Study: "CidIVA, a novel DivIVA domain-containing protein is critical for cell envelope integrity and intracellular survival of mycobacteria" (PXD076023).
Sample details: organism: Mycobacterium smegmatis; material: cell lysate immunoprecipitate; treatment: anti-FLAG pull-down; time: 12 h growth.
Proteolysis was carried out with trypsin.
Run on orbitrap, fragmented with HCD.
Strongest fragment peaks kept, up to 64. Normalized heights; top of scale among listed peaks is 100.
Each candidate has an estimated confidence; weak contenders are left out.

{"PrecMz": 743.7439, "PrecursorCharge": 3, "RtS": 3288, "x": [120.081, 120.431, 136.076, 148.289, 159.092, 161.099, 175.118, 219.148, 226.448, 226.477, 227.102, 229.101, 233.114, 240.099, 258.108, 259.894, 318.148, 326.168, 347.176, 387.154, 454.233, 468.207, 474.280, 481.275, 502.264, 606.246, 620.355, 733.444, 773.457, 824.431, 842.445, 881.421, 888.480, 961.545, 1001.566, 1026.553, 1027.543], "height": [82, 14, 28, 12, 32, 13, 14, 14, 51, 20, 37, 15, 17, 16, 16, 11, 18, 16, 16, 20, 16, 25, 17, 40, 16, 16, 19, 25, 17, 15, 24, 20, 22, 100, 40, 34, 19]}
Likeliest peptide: GPYLAPGSVLAIEPMLTLGTTK (probable)
Formula: C102H169N23O30S
Precursor error: -1.2 ppm
Explained intensity: 34%
Cleavages seen: 7 of 21
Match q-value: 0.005
Residues the ladder does not order: G1-Y3, L4-A5, P6-V9, L10-A11, I12-E13, P14-M15, T17-K22
Fragment matches: y9 (961.545); y9 2+ (481.275); b11 (1026.553); immonium Y (136.076); y7 (733.444); b9 (842.445); y6 (620.355); b3 (318.148); b5 (502.264); b9-H2O (824.431)